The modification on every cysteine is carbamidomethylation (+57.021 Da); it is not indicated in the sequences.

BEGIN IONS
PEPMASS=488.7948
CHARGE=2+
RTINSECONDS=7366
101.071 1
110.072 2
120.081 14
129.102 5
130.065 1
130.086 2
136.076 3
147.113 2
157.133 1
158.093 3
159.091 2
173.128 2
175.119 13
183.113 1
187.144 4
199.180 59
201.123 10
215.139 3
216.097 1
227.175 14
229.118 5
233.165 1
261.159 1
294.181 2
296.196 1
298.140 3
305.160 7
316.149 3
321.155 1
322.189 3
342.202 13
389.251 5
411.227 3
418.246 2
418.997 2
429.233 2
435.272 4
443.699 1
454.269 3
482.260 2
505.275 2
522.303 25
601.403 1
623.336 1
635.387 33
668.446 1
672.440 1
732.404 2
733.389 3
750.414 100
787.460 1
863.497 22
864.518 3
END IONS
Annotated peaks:
120.08 Imm-F
158.09 y1-17
173.13 internal-IS-28
175.12 y1
183.11 internal-IS-18
199.18 a2
201.12 internal-IS
227.18 b2
229.12 internal-LD
233.17 internal-LF-28
261.16 internal-LF
298.14 internal-DIS-18
305.16 y2-17
316.15 internal-DIS
322.19 y2
342.20 b3
418.25 y3-17
429.23 internal-LDIS
435.27 y3
505.28 y4-17
522.30 y4
635.39 y5
732.40 y6-18
733.39 y6-17
750.41 y6
863.50 y7
Interpretation: LLDISLFR (very strong)
PTMs: none | Elemental formula: C46H77N11O12 | Calculated monoisotopic mass: 975.5753 Da | Precursor error: -0.3 ppm | Cleavages seen: 7 of 7 | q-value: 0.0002 | Protein match: Monocarboxylate transporter 5 (Slc16a4, Q8R0M8) | Protein's organism: Mus musculus | Observed mass: 975.575 Da

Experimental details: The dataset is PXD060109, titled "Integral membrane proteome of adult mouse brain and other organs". The sample comes from Mus musculus. Experimental condition: genotype: wild type; material: kidney; extract: integral membrane fraction (carbonate-extracted); time: adult. The proteins underwent trypsin digestion.